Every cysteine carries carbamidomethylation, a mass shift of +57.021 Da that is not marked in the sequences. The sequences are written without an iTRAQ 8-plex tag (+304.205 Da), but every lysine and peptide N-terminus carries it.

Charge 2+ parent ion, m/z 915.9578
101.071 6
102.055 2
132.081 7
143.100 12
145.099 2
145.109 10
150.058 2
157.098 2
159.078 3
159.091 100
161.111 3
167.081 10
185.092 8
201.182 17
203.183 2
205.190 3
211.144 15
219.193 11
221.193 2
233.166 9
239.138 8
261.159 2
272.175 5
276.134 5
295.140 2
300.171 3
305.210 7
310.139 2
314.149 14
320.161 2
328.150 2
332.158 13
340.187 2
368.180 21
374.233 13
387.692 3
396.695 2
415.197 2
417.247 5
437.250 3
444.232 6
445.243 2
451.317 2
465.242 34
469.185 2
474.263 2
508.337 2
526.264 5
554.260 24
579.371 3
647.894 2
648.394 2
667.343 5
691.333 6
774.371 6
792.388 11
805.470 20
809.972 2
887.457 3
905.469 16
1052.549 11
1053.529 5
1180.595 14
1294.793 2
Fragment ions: 101.071 immonium Q; 102.055 immonium E; 150.058 y1; 305.210 tag ion; 310.139 int(PET-H2O); 314.149 int(PSF-H2O); 320.161 y3; 328.150 int(PET); 332.158 int(PSF); 437.250 a1; 445.243 int(PSFI); 465.242 b1; 554.260 y5; 691.333 b3; 774.371 b4-H2O; 792.388 b4; 887.457 b5-H2O; 905.469 b5; 1052.549 b6; 1180.595 b7
What it could be:
  CPETLFQPSFIGM, probability 50%
  CPETLFQPSFLGM, probability 50%
Precursor neutral mass: 1829.901 Da

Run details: Digestion was done with trypsin. The peptides were measured on Q Exactive.